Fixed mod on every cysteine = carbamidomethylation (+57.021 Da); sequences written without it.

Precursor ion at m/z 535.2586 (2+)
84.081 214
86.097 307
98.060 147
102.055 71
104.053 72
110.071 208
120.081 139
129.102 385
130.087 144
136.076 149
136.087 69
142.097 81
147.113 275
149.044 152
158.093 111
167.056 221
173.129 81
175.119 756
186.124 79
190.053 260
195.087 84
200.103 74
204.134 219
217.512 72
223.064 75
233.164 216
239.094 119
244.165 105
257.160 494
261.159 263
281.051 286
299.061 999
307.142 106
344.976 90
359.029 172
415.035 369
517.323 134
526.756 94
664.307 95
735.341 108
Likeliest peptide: not identified

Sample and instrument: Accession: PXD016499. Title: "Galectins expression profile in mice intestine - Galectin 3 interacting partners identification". Organism: Mus musculus. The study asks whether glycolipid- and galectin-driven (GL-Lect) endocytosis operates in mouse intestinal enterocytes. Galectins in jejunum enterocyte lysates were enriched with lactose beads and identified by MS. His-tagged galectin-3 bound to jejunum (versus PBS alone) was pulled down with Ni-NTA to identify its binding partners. Sample details: strain: C57BL/6; material: jejunum enterocytes. Protease for the digest: trypsin. Acquired with HCD fragmentation.